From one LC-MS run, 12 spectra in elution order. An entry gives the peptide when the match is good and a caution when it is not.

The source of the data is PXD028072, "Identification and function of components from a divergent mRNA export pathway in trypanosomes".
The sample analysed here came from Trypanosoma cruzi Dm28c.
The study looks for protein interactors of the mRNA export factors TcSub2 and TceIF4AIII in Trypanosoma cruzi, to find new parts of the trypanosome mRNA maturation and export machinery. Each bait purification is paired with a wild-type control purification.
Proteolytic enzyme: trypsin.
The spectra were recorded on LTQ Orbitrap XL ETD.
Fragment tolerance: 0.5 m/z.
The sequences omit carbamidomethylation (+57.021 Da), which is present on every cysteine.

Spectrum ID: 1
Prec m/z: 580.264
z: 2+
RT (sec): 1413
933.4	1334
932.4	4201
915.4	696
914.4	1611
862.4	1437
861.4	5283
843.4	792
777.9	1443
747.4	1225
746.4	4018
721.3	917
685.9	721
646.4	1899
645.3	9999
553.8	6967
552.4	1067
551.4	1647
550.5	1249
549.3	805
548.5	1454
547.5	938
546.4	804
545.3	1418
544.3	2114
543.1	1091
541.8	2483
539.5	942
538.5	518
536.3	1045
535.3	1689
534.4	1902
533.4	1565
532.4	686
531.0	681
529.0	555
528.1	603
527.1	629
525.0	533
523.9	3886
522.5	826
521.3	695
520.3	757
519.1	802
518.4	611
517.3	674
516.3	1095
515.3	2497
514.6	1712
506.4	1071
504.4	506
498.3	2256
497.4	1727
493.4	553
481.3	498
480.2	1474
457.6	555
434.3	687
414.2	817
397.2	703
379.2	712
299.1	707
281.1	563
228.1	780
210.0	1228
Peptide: (+42.01)-ANADTPNDATK
Confidence in the match: 65%
What each peak is: {"b2-H2O+": 210.0, "b2+": 228.1, "b3-H2O+": 281.1, "b3+": 299.1, "b4-NH3+": 397.2, "b4+": 414.2, "y4+": 434.3, "b5-NH3+": 498.3, "b5+": 515.3, "b5+ 13C": 516.3, "y10++": 523.9, "y6+": 645.3, "y6+ 13C": 646.4, "y7+": 746.4, "y7+ 13C": 747.4, "y8-H2O+": 843.4, "y8+": 861.4, "y8+ 13C": 862.4, "y9-H2O+": 914.4, "y9+": 932.4, "y9+ 13C": 933.4}

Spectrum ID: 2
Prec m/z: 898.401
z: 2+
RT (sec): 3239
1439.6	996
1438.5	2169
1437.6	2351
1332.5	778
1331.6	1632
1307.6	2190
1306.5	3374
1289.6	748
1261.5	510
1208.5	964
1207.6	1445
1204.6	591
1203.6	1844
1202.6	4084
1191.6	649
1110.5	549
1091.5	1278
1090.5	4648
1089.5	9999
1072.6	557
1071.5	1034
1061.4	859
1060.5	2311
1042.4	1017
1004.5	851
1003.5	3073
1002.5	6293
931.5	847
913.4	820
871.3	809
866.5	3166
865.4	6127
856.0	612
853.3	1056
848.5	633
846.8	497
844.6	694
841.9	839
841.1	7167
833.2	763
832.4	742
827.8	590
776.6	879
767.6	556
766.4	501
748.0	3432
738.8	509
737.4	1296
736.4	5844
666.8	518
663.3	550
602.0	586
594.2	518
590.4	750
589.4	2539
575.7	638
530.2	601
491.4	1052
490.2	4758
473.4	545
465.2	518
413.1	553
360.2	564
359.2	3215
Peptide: N(+0.98)GEYELSHEFVMPSR
Confidence in the match: 98%
What each peak is: {"y3+": 359.2, "y3+ 13C": 360.2, "b4+": 465.2, "y4+": 490.2, "y4+ 13C": 491.4, "y5+": 589.4, "y5+ 13C": 590.4, "b5+": 594.2, "y10++": 602.0, "y6+": 736.4, "y6+ 13C": 737.4, "y12++": 748.0, "a7+": 766.4, "y14++": 841.1, "y7-NH3+": 848.5, "y7+": 865.4, "y7+ 13C": 866.5, "b8-H2O+": 913.4, "b8+": 931.5, "y8+": 1002.5, "y8+ 13C": 1003.5, "b9-H2O+": 1042.4, "b9+": 1060.5, "b9+ 13C": 1061.4, "y9-H2O+": 1071.5, "y9-H2O+ 13C": 1072.6, "y9+": 1089.5, "y9+ 13C": 1090.5, "y10+": 1202.6, "y10+ 13C": 1203.6, "b10+": 1207.6, "b10+ 13C": 1208.5, "b11-NH3+": 1289.6, "b11+": 1306.5, "b11+ 13C": 1307.6, "y11+": 1331.6, "y11+ 13C": 1332.5, "b12+": 1437.6, "b12+ 13C": 1438.5}

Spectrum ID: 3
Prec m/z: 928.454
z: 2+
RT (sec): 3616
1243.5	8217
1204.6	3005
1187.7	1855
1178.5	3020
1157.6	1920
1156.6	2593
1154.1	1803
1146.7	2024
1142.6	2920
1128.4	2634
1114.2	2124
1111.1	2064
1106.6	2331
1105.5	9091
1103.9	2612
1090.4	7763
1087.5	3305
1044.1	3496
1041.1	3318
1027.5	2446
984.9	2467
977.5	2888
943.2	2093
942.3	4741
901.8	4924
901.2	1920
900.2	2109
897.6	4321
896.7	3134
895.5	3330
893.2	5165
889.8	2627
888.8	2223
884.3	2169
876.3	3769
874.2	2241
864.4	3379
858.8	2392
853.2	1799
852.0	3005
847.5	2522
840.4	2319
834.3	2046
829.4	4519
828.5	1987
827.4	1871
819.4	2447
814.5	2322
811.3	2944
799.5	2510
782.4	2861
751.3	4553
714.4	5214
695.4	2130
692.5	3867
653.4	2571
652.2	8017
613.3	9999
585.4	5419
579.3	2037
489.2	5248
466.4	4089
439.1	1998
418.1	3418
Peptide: (+26.02)-NNYAYVYLDTPAAAQR
Confidence in the match: 85%
What each peak is: {"b3+": 418.1, "b4+": 489.2, "y6+": 613.3, "b5+": 652.2, "y7+": 714.4, "b6+": 751.3, "y8-H2O+": 811.3, "y8+": 829.4, "y9+": 942.3, "y9+ 13C": 943.2, "b8+": 1027.5, "y10+": 1105.5, "y10+ 13C": 1106.6, "y11+": 1204.6, "b10+": 1243.5}

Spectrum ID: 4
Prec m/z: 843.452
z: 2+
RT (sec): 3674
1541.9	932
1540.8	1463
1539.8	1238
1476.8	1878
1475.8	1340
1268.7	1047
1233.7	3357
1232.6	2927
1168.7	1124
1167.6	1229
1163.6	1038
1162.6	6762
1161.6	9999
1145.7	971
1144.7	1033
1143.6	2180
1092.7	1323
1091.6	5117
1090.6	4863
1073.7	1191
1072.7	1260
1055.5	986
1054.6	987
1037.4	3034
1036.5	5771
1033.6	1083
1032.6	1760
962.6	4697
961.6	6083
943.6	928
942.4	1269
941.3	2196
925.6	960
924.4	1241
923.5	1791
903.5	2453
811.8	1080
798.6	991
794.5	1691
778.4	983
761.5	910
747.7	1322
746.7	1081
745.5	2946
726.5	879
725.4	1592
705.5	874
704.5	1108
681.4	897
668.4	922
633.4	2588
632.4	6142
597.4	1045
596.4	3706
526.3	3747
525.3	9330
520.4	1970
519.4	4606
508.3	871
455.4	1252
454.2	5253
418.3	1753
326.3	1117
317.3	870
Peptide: (+26.02)-LADQAAEDTILTTGIK
Confidence in the match: 85%
What each peak is: {"y3+": 317.3, "b3+": 326.3, "y4+": 418.3, "b4+": 454.2, "b4+ 13C": 455.4, "b5-NH3+": 508.3, "y5+": 519.4, "y5+ 13C": 520.4, "b5+": 525.3, "b5+ 13C": 526.3, "b6+": 596.4, "b6+ 13C": 597.4, "y6+": 632.4, "y6+ 13C": 633.4, "b7+": 725.4, "b7+ 13C": 726.5, "y7+": 745.5, "y7+ 13C": 746.7, "b9-H2O+": 923.5, "b9+": 941.3, "b9+ 13C": 942.4, "y9+": 961.6, "y9+ 13C": 962.6, "b10-H2O+": 1036.5, "b10-H2O+ 13C": 1037.4, "b10+": 1054.6, "y10+": 1090.6, "y11+": 1161.6, "y11+ 13C": 1162.6, "b11+": 1167.6, "b11+ 13C": 1168.7, "y12+": 1232.6, "b12+": 1268.7, "y14+": 1475.8, "b15+": 1539.8, "b15+ 13C": 1540.8}

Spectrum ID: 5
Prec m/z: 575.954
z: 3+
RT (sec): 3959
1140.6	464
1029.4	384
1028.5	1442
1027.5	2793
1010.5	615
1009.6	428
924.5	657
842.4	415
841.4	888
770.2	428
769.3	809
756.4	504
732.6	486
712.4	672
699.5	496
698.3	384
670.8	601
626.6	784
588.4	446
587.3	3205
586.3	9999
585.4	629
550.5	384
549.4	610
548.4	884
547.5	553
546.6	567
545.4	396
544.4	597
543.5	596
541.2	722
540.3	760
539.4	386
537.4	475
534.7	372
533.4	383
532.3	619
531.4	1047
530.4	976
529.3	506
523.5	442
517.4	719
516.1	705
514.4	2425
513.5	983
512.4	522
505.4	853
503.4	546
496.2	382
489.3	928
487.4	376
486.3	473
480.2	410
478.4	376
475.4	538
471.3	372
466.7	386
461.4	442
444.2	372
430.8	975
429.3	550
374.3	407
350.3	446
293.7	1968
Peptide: NSSYFIEWIPN(+0.98)NIK
Confidence in the match: 70%
Alternative assignments: NSSYFIEWIPNN(+0.98)IK (prob. 10%)
Localization is not certain.
What each peak is for the first candidate: {"y5++": 293.7, "y3+": 374.3, "y4-H2O+": 471.3, "y4+": 489.3, "b8-H2O++": 505.4, "b8++": 514.4, "y5+": 586.3, "y5+ 13C": 587.3, "y6+": 699.5, "b6+": 712.4, "b7+": 841.4, "b7+ 13C": 842.4, "b8+": 1027.5, "b8+ 13C": 1028.5, "b9+": 1140.6}

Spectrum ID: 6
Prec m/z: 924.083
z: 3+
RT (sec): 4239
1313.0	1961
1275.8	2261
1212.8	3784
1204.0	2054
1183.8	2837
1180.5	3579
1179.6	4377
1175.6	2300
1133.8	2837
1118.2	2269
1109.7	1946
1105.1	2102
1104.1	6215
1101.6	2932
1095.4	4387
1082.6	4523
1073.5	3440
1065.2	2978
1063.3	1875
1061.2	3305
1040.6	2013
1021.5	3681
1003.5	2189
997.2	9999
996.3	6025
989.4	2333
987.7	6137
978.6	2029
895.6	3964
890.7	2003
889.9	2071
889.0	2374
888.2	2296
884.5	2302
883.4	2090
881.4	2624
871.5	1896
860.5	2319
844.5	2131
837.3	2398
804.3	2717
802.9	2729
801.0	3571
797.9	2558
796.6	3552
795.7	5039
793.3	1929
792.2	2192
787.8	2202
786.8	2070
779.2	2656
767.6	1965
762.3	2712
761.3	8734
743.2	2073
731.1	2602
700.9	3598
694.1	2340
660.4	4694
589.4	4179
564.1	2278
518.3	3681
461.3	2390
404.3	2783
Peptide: (+27.99)-SCAGCSQGQTDGPSGLGTLFTAAGGSLGK
Confidence in the match: 55%
Alternative assignments: S(+27.99)CAGCSQGQTDGPSGLGTLFTAAGGSLGK (prob. 25%); SCAGCS(+27.99)QGQTDGPSGLGTLFTAAGGSLGK (prob. 10%)
Localization is not certain.
What each peak is for the first candidate: {"y4+": 404.3, "y5+": 461.3, "y6+": 518.3, "b5+": 564.1, "y7+": 589.4, "y8+": 660.4, "y9+": 761.3, "y9+ 13C": 762.3, "y17++": 767.6, "b7+": 779.2, "y19-H2O++": 844.5, "y22++ or b20-H2O++": 996.3, "y11-H2O+": 1003.5, "y11+": 1021.5, "b10+": 1065.2, "b22-H2O++": 1082.6, "y24++": 1104.1, "b23-H2O++": 1118.2, "y13+": 1179.6, "y13+ 13C": 1180.5, "y26++": 1212.8, "b28++": 1313.0}

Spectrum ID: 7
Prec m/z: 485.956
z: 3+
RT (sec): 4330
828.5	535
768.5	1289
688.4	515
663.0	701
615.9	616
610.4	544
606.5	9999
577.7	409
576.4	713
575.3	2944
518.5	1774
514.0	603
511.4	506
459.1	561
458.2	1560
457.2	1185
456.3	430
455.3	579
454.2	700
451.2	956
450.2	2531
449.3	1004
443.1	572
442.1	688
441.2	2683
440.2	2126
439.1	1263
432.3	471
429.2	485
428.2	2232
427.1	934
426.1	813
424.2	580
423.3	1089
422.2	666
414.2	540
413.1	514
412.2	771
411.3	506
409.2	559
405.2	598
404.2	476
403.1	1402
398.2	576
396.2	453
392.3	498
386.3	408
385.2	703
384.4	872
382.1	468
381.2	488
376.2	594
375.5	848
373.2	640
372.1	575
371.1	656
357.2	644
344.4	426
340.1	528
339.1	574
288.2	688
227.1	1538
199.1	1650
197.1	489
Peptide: LIGQVVSALTAS(+27.99)LR
Confidence in the match: 80%
Alternative assignments: LIGQVVSALT(+27.99)ASLR (prob. 10%)
Localization is not certain.
What each peak is for the first candidate: {"a2+": 199.1, "b2+": 227.1, "y3+": 403.1, "y3+ 13C": 404.2, "b4+": 412.2, "b9++": 441.2, "y4-NH3+": 457.2, "b5+": 511.4, "b11-H2O++": 518.5, "y5+": 575.3, "y5+ 13C": 576.4, "y12-H2O++": 606.5, "b6+": 610.4, "y6+": 688.4, "b8+": 768.5}

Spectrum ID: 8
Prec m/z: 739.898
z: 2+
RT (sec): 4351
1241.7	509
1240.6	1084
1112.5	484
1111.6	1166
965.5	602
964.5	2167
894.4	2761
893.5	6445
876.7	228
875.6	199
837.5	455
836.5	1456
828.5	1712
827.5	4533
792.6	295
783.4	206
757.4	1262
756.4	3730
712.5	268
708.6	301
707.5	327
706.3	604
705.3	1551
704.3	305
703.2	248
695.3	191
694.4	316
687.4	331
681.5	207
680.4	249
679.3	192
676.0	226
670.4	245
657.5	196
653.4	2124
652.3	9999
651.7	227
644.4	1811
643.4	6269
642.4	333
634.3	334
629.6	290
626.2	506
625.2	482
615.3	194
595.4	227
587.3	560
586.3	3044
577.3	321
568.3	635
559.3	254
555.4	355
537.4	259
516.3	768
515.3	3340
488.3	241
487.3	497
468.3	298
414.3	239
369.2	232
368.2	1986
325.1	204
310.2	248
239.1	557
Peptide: (+26.02)-VLEFAGLAPSGTYK
Confidence in the match: 90%
What each peak is: {"b2+": 239.1, "y2+": 310.2, "b3+": 368.2, "b3+ 13C": 369.2, "y4+": 468.3, "a4+": 487.3, "b4+": 515.3, "b4+ 13C": 516.3, "y5+": 555.4, "b5-H2O+": 568.3, "b5+": 586.3, "b5+ 13C": 587.3, "a6+": 615.3, "b6-H2O+": 625.2, "y6-H2O+": 634.3, "b6+": 643.4, "b6+ 13C": 644.4, "y6+": 652.3, "y6+ 13C": 653.4, "y7-H2O+": 705.3, "b7+": 756.4, "b7+ 13C": 757.4, "b8+": 827.5, "b8+ 13C": 828.5, "y8+": 836.5, "y8+ 13C": 837.5, "y9+": 893.5, "y9+ 13C": 894.4, "y10+": 964.5, "y10+ 13C": 965.5, "y11+": 1111.6, "y11+ 13C": 1112.5, "y12+": 1240.6, "y12+ 13C": 1241.7}

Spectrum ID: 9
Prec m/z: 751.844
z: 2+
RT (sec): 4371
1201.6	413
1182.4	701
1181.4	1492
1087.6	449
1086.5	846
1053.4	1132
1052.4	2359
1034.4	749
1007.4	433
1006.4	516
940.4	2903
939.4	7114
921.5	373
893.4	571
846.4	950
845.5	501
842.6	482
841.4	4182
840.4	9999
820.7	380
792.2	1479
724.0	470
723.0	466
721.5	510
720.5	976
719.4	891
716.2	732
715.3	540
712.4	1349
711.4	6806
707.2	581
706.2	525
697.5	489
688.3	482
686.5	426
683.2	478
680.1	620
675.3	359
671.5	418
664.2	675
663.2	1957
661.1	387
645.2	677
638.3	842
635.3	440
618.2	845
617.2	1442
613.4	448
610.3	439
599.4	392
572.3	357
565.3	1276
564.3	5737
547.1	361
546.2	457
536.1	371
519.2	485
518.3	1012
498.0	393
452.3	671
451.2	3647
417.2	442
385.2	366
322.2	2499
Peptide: unknown

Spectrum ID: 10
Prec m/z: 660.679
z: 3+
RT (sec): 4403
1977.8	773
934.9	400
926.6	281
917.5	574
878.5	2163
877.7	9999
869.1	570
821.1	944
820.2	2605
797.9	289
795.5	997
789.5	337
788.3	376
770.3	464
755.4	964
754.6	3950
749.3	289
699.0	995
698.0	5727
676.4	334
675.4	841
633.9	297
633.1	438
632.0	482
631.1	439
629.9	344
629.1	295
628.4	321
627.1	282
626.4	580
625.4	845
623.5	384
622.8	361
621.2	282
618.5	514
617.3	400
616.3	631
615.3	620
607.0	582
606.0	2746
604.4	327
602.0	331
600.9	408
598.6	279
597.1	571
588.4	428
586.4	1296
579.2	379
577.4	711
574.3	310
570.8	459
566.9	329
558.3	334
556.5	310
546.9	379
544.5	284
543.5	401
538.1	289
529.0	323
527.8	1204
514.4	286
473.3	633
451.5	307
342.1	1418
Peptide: (+42.01)-ALDMLAIGVHELGNISER
Confidence in the match: 85%
What each peak is: {"b3+": 342.1, "b4+": 473.3, "y9++": 527.8, "y10++": 577.4, "b5+": 586.4, "y11++": 606.0, "y5+": 618.5, "y6+": 675.4, "y6+ 13C": 676.4, "y13++": 698.0, "y14++": 754.6, "y7+": 788.3, "b15++": 795.5, "y15++": 820.2, "y16++": 877.7, "y8+": 917.5, "b9+": 926.6}

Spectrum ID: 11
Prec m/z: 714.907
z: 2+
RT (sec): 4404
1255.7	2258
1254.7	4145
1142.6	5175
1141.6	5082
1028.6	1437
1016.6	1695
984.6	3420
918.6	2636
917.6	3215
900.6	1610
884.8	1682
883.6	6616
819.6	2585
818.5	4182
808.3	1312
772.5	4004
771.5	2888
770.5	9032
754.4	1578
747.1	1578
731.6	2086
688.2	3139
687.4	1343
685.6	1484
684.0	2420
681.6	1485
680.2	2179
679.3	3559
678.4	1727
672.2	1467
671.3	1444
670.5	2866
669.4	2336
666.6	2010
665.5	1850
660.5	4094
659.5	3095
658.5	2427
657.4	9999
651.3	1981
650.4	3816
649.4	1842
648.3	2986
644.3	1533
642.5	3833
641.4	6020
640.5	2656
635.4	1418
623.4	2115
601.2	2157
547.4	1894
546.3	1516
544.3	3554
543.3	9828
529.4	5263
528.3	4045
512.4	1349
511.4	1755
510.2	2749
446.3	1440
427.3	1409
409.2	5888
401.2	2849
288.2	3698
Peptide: (+42.01)-VSDTTLLQQLIR
Confidence in the match: 90%
What each peak is: {"y2+": 288.2, "y3+": 401.2, "b4-H2O+": 427.3, "b5-H2O+": 528.3, "y4+": 529.4, "y9++": 543.3, "b5+": 546.3, "y5-NH3+": 640.5, "y11++": 644.3, "y5+": 657.4, "y5+ 13C": 658.5, "b6+": 659.5, "b7-H2O+": 754.4, "y6+": 770.5, "y6+ 13C": 771.5, "b7+": 772.5, "y7+": 883.6, "y7+ 13C": 884.8, "b8+": 900.6, "y8+": 984.6, "b9+": 1028.6, "b10+": 1141.6, "b11+": 1254.7, "b11+ 13C": 1255.7}

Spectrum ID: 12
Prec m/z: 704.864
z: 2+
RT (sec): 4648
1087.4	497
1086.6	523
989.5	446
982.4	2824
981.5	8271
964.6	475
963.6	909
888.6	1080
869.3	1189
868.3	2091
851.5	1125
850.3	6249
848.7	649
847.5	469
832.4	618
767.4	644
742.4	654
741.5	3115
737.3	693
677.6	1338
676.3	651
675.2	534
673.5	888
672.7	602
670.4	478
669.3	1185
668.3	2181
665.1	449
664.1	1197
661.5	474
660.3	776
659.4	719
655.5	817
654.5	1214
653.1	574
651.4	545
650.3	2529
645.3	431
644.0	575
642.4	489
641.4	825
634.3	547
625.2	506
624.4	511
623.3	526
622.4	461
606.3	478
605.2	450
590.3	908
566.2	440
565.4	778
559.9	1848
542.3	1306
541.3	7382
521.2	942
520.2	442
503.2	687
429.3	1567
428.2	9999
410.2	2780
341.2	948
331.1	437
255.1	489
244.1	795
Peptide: (+27.99)-IM(+15.99)MTFSIIPSPK
Confidence in the match: 50%
Alternative assignments: (+27.99)-IMM(+15.99)TFSIIPSPK (prob. 40%)
Localization is not certain.
What each peak is for the first candidate: {"y2+": 244.1, "y3+": 331.1, "y4-H2O+": 410.2, "y4+": 428.2, "y4+ 13C": 429.3, "b4-H2O+": 503.2, "b4+": 521.2, "y5+": 541.3, "y5+ 13C": 542.3, "y11++": 634.3, "b5-H2O+": 650.3, "b5-H2O+ 13C": 651.4, "y6+": 654.5, "b5+": 668.3, "b5+ 13C": 669.3, "b6-H2O+": 737.3, "y7+": 741.5, "y7+ 13C": 742.4, "b7-H2O+": 850.3, "b7-H2O+ 13C": 851.5, "b7+": 868.3, "b7+ 13C": 869.3, "y8+": 888.6, "b8+": 981.5, "b8+ 13C": 982.4, "y9+": 989.5}